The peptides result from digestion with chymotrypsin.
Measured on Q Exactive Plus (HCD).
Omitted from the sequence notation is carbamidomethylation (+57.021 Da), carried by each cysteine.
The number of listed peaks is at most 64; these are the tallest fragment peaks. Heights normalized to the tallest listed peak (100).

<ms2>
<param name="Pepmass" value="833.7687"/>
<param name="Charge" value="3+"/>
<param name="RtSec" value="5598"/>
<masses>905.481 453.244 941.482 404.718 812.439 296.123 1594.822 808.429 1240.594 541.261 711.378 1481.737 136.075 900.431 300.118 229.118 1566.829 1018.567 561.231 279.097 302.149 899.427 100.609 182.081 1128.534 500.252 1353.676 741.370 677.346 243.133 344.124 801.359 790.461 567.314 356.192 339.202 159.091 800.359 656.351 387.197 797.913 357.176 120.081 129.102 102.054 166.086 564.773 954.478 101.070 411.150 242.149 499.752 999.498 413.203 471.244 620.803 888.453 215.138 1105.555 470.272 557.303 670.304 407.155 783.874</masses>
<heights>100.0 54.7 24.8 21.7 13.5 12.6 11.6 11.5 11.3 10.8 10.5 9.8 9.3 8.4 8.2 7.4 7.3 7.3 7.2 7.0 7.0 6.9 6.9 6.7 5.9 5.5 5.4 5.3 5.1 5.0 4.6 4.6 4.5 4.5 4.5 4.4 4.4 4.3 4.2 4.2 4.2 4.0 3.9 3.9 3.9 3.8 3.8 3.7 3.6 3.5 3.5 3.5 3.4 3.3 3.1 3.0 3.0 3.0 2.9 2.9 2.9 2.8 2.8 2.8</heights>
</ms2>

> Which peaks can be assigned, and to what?
y3 +PRD at 387.197, y6 +PNI at 711.378, y6²⁺ at 356.192, y7 +P at 808.429, y7²⁺ at 404.718, y8 +P at 905.481, y8²⁺ at 453.244, y9 +I at 1018.567, b4 at 470.272, b5 +W at 656.351, b7 +GV at 812.439, b8 +E at 941.482, b8²⁺ at 471.244, b11 +PSD at 1240.594, b11²⁺ at 620.803, b12 +L at 1353.676, b12²⁺ at 677.346, b13 +Q at 1481.737, b13²⁺ at 741.370, b14 +I at 1594.822, b14²⁺ at 797.913, y8-NH3 at 888.453, a14 at 1566.829, internal EI-CO at 215.138, internal VE at 229.118, internal LQ at 242.149, internal EI at 243.133, internal PSD at 300.118, internal QIP at 339.202, internal DLQ at 357.176, internal VEPS at 413.203, internal PSDLQ at 541.261, Q immonium at 101.070, E immonium at 102.054, W immonium at 159.091

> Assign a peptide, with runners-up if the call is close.
AREIWGVEPSDLQIPPPNIPRD
Probability: 0.99

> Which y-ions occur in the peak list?
y3, y6, y7, y8 and y9.

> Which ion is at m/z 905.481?
m/z 905.481 is labelled y8, which refers to the last 8 residues (PPPNIPRD), charge 1+.